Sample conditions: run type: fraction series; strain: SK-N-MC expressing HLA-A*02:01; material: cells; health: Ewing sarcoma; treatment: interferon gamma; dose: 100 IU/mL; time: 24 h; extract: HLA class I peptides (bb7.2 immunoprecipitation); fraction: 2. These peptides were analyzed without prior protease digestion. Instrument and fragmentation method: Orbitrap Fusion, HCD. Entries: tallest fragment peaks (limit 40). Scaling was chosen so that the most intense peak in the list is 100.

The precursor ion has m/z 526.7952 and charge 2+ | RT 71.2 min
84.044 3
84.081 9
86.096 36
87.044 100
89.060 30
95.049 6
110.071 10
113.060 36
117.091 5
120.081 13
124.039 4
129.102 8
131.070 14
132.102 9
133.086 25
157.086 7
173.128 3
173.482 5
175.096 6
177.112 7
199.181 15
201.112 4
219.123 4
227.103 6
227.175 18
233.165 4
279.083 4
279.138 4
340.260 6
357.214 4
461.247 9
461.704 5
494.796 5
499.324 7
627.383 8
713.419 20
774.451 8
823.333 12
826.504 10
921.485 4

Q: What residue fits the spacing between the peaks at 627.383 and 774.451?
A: Gap: 147.068 | Match: phenylalanine (F) | Residue mass: 147.068

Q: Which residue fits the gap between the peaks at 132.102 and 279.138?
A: Here the gap is 147.036, a match for methionine (M) with oxidation with its residue mass of 147.035.

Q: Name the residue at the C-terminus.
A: L/I, that is, leucine or isoleucine.

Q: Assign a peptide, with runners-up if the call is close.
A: KLSAVQFM[Oxidation]L [very strong]

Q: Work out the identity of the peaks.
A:
132.102: y1 +L
279.138: y2 +M[Oxidation]
499.324: b5
627.383: b6 +Q
774.451: b7 +F
921.485: b8 +M[Oxidation]
461.247: b8^2
494.796: p-CH4SO^2
84.044: immonium Q-NH3
84.081: immonium K-NH3
86.096: immonium L/I
120.081: immonium F

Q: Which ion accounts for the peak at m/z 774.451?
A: That peak, m/z 774.451, is b7: the first 7 residues (KLSAVQF), charge 1+.

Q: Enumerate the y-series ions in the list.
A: y1 and y2.

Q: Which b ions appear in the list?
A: b5, b6, b7 and b8.

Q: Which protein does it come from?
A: Exportin-7 (XPO7, Q9UIA9), residues 632 to 640.